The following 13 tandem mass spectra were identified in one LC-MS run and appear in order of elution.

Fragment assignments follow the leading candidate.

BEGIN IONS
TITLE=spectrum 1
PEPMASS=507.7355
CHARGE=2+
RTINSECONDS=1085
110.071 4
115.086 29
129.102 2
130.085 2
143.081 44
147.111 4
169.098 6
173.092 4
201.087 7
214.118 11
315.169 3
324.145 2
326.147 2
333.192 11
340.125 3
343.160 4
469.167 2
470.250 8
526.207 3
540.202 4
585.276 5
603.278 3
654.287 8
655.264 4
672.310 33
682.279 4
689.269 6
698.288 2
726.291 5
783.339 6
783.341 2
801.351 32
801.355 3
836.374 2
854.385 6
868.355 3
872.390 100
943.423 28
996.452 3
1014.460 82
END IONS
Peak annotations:
  147.111 y1 +K
  333.192 y2 +W
  470.250 y3 +H
  585.276 y4 +D
  672.310 y5 +S
  801.351 y6 +E
  872.390 y7 +A
  943.423 y8 +A
  143.081 b2 +AA
  214.118 b3 +A
  343.160 b4 +E
  682.279 b7 +SDH
  868.355 b8 +W
  129.102 y1-H2O
  130.085 y1-NH3
  783.341 y6-H2O
  854.385 y7-H2O
  115.086 a2
  654.287 a7
  1014.460 prec
  173.092 int(AE-CO)
  201.087 int(AE)
  324.145 int(HW)
  340.125 int(SDH)
  469.167 int(ESDH)
  526.207 int(SDHW)
  110.071 Imm-H
Sequence: AAAESDHWK [very strong, 99%]

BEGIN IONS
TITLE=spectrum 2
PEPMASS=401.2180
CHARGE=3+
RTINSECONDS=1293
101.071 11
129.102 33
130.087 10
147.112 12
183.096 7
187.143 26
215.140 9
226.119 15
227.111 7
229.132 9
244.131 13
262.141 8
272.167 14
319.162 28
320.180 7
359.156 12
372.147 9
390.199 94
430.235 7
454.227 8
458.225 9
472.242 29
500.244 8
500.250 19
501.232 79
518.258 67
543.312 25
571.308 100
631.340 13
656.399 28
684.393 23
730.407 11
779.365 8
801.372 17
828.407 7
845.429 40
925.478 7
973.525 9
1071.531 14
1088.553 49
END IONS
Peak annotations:
  147.112 y1 +K
  262.141 y2 +D
  319.162 y3 +G
  390.199 y4 +A
  518.258 y5 +Q
  631.340 y6 +I
  730.407 y7 +V
  845.429 y8 +D
  973.525 y9 +K
  1088.553 y10 +D
  472.242 b4
  571.308 b5 +V
  684.393 b6 +I
  129.102 y1-H2O
  130.087 y1-NH3
  244.131 y2-H2O
  500.244 y5-H2O
  501.232 y5-NH3
  828.407 y8-NH3
  1071.531 y10-NH3
  454.227 b4-H2O
  543.312 a5
  656.399 a6
  359.156 int(DKD)
  458.225 int(DKDV)
  101.071 Imm-Q
Sequence: IDKDVIQAGDK [very strong, 99%]
Taxon: Ornithodoros moubata

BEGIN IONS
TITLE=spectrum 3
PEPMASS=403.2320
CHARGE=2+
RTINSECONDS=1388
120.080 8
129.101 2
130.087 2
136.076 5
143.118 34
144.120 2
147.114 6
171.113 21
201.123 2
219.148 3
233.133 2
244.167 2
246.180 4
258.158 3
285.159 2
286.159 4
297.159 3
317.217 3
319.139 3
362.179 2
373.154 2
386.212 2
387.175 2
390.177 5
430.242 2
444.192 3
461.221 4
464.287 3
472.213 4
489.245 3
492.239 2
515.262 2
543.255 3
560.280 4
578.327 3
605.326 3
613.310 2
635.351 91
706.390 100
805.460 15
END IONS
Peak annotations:
  147.114 y1 +K
  246.180 y2 +V
  317.217 y3 +A
  464.287 y4 +F
  578.327 y5 +N
  635.351 y6 +G
  706.390 y7 +A
  171.113 b2 +VA
  489.245 b5 +GNF
  560.280 b6 +A
  129.101 y1-H2O
  130.087 y1-NH3
  472.213 b5-NH3
  543.255 b6-NH3
  143.118 a2
  805.460 prec
  319.139 int(GNF)
  390.177 int(AGNF)
  120.080 Imm-F
  144.120 a2 isotope
Sequence: VAGNFAVK [very strong, 99%]
Taxon: Ornithodoros moubata

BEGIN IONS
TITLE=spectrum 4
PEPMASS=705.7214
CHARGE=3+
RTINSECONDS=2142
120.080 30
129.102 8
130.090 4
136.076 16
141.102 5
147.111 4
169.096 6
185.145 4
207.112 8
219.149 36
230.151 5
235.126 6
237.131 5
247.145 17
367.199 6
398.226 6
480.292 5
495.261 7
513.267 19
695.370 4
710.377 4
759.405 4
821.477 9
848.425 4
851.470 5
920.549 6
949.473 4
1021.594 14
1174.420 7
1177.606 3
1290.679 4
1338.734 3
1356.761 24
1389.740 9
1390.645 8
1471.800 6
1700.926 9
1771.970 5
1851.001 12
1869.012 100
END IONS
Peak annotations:
  147.111 y1 +K
  367.199 y3 +GY
  821.477 y7
  920.549 y8 +V
  1021.594 y9 +T
  1356.761 y12 +PTH
  1471.800 y13 +D
  1700.926 y15 +TK
  1771.970 y16 +A
  1869.012 y17 +P
  247.145 b2 +FV
  759.405 b7
  129.102 y1-H2O
  1338.734 y12-H2O
  1851.001 y17-H2O
  1177.606 b11-H2O
  219.149 a2
  141.102 int(PA-CO)
  169.096 int(PA)
  230.151 int(TK)
  513.267 int(PATKD)
  120.080 Imm-F
  136.076 Imm-Y
Sequence: FVPATKDPTHTVEIVIGYK [very strong, 99%]

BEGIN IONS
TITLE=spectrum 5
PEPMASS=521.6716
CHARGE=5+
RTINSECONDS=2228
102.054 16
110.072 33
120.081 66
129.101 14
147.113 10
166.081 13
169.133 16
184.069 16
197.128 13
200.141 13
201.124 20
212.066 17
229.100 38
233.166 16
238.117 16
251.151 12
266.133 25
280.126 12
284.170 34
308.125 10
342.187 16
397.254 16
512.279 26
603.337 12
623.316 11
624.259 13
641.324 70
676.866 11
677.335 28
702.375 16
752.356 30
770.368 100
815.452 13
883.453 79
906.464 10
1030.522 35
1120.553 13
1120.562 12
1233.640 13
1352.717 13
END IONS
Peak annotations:
  147.113 y1 +K
  284.170 y2 +H
  397.254 y3 +L
  512.279 y4 +D
  641.324 y5 +E
  770.368 y6 +E
  883.453 y7 +L
  1030.522 y8 +F
  129.101 y1-H2O
  623.316 y5-H2O
  752.356 y6-H2O
  212.066 b2-NH3
  169.133 int(PV-CO)
  197.128 int(PV)
  251.151 int(LH)
  102.054 Imm-E
  110.072 Imm-H
  120.081 Imm-F
Sequence: NNLPVVHEDTKVDLFLEEDLHK [strong, 90%]
Taxon: Ornithodoros moubata

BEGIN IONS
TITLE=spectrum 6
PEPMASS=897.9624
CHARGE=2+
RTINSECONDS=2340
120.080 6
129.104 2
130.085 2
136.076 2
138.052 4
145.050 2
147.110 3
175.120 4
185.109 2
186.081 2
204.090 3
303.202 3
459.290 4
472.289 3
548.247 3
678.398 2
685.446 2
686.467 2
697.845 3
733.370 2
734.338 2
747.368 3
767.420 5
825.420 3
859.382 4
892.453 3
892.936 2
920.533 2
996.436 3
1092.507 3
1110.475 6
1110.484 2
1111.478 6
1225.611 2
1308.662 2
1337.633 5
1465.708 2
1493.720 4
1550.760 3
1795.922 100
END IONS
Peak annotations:
  147.110 y1 +K
  303.202 y3 +GV
  459.290 y5 +GV
  548.247 b4
  1110.475 b8
  130.085 y1-NH3
  920.533 y9-NH3
  120.080 Imm-F
  136.076 Imm-Y
  1111.478 b8 isotope
Sequence: FDREYFHDLLGVGVK [strong, 90%]
Taxon: Ornithodoros moubata

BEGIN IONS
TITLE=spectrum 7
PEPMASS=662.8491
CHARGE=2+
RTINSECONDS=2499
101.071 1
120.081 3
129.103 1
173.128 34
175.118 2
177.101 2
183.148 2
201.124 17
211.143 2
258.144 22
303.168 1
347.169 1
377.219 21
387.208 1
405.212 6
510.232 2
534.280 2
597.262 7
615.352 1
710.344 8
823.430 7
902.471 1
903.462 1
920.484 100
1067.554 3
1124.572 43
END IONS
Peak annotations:
  175.118 y1 +R
  347.169 y3 +GD
  510.232 y4 +Y
  597.262 y5 +S
  710.344 y6 +L
  823.430 y7 +L
  920.484 y8 +P
  1067.554 y9 +F
  534.280 y9++
  1124.572 y10 +G
  201.124 b2 +TV
  258.144 b3 +G
  405.212 b4 +F
  615.352 b6 +PL
  902.471 y8-H2O
  903.462 y8-NH3
  387.208 b4-H2O
  173.128 a2
  377.219 a4
  183.148 int(PL-CO)
  211.143 int(PL)
  120.081 Imm-F
Sequence: TVGFPLLSYGDR [very strong, 99%]
Taxon: Ornithodoros moubata

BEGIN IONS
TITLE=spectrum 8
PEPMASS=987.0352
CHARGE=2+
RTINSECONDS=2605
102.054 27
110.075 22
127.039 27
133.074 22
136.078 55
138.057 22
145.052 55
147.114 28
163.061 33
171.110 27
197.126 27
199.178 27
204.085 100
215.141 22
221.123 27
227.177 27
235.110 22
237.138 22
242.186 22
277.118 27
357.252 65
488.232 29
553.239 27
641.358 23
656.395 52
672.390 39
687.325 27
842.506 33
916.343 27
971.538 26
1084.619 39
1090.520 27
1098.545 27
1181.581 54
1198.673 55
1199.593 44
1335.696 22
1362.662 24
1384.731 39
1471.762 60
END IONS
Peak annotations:
  147.114 y1 +K
  357.252 y3 +PL
  672.390 y6 +SEV
  842.506 y8 +GI
  971.538 y9 +E
  1084.619 y10 +L
  1198.673 y11 +N
  227.177 b2 +LL
  242.186 y2-H2O
  687.325 b6-NH3
  199.178 a2
  102.054 Imm-E
Sequence: LLFESNANLEGISEVPLK [strong, 90%]
Taxon: Ornithodoros moubata

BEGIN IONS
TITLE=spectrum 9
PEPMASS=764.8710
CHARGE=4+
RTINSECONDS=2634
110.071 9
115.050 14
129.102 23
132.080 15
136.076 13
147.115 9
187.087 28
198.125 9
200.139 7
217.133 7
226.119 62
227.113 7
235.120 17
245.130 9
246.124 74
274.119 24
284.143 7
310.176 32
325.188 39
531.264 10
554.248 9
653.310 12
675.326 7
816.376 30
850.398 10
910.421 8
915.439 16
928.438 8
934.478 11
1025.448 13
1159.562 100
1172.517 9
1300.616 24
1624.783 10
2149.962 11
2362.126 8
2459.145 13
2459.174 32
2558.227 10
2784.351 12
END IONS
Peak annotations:
  147.115 y1 +K
  310.176 y2 +Y
  554.248 y4 +ED
  653.310 y5 +V
  816.376 y6 +Y
  915.439 y7 +V
  1159.562 y9 +PF
  2362.126 y18
  2459.174 y19 +P
  2558.227 y20 +V
  928.438 y22+++ +PQ
  274.119 b2 +SW
  129.102 y1-H2O
  246.124 a2
  198.125 int(PQ-CO)
  217.133 int(PF-CO)
  226.119 int(PQ)
  235.120 int(PH)
  245.130 int(PF)
  325.188 int(PQV)
  110.071 Imm-H
  136.076 Imm-Y
Sequence: SWPQVPHEVFHYDFKPFVYVEDYK [strong, 90%]
Taxon: Ornithodoros moubata

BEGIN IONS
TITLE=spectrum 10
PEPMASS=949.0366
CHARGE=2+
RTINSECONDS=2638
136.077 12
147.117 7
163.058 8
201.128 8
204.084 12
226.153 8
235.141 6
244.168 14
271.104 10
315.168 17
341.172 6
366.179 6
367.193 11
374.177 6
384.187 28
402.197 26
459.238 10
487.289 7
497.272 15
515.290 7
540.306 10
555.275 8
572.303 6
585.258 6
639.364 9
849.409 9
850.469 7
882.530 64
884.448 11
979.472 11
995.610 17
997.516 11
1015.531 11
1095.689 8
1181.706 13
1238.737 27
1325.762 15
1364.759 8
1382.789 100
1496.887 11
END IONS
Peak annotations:
  244.168 y2 +PK
  882.530 y8
  995.610 y9 +I
  1181.706 y11 +SV
  1238.737 y12 +G
  1325.762 y13 +S
  1382.789 y14 +G
  315.168 b3 +ISN
  402.197 b4 +S
  515.290 b5 +I
  572.303 b6 +G
  1015.531 b11
  226.153 y2-H2O
  1364.759 y14-H2O
  384.187 b4-H2O
  497.272 b5-H2O
  555.275 b6-NH3
  884.448 b10-H2O
  997.516 b11-H2O
  487.289 a5
  540.306 int(PTLLD)
Sequence: ISNSIGSGSVIPTLLDVPK [very strong, 99%]

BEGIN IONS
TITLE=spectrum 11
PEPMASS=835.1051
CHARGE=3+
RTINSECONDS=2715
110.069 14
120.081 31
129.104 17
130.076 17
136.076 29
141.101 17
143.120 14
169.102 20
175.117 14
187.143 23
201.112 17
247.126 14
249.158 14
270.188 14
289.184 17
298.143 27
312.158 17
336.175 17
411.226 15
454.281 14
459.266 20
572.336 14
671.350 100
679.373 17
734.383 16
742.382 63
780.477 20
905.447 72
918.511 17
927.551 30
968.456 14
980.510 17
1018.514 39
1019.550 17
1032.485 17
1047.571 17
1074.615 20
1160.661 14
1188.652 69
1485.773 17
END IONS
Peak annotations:
  175.117 y1 +R
  671.350 y6
  336.175 y6++
  742.382 y7 +A
  905.447 y8 +Y
  1018.514 y9 +I
  270.188 b2 +RI
  780.477 b7
  927.551 b8 +F
  1074.615 b9 +F
  1188.652 b10 +N
  1485.773 b13 +PAE
  968.456 y17-NH3++
  734.383 b13-H2O++
  1160.661 a10
  411.226 int(PAEI)
  120.081 Imm-F
  136.076 Imm-Y
Sequence: RIPLATQFFNPAEIYAPGNLDR [strong, 90%]
Taxon: Ornithodoros moubata

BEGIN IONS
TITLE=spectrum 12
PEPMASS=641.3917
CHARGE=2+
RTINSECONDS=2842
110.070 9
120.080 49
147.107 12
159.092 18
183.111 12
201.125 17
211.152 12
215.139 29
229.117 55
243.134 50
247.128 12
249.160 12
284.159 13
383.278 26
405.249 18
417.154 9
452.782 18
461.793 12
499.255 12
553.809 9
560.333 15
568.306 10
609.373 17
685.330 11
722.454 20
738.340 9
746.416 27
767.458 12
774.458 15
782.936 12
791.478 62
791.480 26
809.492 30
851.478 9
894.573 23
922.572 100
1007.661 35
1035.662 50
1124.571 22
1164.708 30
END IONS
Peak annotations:
  247.128 y2 +EV
  560.333 y5 +SIL
  383.278 b3 +RLI
  609.373 b5 +PE
  722.454 b6 +I
  809.492 b7 +S
  405.249 b7++
  922.572 b8 +I
  461.793 b8++
  1035.662 b9 +L
  1164.708 b10 +E
  229.117 y2-H2O
  791.478 b7-H2O
  452.782 b8-H2O++
  1007.661 a9
  201.125 int(IS)
  215.139 int(EI-CO)
  243.134 int(EI)
Sequence: RLIPEISILEV [very strong, 99%]
Taxon: Ornithodoros moubata

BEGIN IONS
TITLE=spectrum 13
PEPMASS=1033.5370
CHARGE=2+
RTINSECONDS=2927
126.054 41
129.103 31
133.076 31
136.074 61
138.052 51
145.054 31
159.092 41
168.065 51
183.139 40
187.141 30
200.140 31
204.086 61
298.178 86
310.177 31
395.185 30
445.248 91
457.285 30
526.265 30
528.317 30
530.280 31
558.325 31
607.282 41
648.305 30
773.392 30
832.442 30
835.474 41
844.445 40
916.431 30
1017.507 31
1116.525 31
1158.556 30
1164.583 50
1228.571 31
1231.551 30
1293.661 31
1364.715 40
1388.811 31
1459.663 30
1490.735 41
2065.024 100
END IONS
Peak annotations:
  310.177 y2 +YK
  1293.661 y11
  1364.715 y12 +A
  298.178 b3 +TPV
  445.248 b4 +F
  558.325 b5 +L
  1017.507 b10
  129.103 y1-H2O
  1490.735 y14-H2O
  457.285 int(PVFL)
  136.074 Imm-Y
Sequence: TPVFLGSAEDVDEVLALYK [strong, 90%]
Taxon: Ornithodoros moubata

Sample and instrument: The sample analysed here came from Ornithodoros moubata. Saliva pooled per sample, in-solution trypsin digestion after DTT reduction and iodoacetamide alkylation; nanoLC C18 gradient 7-40% ACN over 45 min; TripleTOF 6600+ in DDA positive mode. The protease here was trypsin. Note that the instrument was TripleTOF 6600.